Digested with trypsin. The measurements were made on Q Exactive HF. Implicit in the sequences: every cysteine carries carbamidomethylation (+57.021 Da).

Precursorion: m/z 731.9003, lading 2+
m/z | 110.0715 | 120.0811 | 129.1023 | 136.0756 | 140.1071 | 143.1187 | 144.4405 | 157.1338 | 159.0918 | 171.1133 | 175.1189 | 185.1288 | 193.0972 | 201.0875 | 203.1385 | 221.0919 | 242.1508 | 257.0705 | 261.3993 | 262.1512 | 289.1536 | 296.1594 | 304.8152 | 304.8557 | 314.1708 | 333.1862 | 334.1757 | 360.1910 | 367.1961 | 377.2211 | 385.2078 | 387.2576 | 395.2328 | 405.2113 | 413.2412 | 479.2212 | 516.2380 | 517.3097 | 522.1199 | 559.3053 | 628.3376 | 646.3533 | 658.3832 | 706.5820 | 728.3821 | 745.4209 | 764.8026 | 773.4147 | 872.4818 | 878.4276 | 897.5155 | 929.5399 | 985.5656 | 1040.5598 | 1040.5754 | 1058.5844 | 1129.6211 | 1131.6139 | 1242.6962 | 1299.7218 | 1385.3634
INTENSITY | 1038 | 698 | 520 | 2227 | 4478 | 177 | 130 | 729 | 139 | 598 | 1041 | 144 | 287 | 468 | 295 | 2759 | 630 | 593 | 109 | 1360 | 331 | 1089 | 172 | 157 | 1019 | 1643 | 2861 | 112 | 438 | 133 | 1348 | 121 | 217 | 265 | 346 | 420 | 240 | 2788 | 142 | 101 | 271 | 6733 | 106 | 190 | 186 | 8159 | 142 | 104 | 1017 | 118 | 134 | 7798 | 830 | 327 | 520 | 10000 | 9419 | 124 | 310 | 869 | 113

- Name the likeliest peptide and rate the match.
  YGLAEK(+56.03)VEK(+56.03)ASR
Conf.: 90%
Could also be: none

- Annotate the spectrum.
  136.0756 (imm(Y)); 143.1187 (int. GL-CO); 157.1338 (int. LA-CO); 171.1133 (int. GL); 175.1189 (y1); 185.1288 (int. LA); 193.0972 (a2); 201.0875 (int. AE); 221.0919 (b2); 242.1508 (int. GLA); 262.1512 (y2); 296.1594 (int. EK(+56.03)-H2O); 314.1708 (int. EK(+56.03)); 333.1862 (y3); 334.1757 (b3); 367.1961 (int. AEK(+56.03)-H2O); 377.2211 (a4); 385.2078 (int. AEK(+56.03)); 405.2113 (b4); 413.2412 (int. EK(+56.03)V); 517.3097 (y4); 628.3376 (y5-H2O); 646.3533 (y5); 745.4209 (y6); 929.5399 (y7); 1040.5754 (y8-H2O); 1058.5844 (y8); 1129.6211 (y9); 1242.6962 (y10); 1299.7218 (y11)

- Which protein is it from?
  Small ribosomal subunit protein eS24A (RPS24A, P0CX31), residues 94 to 105.

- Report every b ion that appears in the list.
  b2, b3 and b4.

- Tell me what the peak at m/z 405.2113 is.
  The ion at m/z 405.2113 is b4, corresponding to the first 4 residues (YGLA), charge 1+.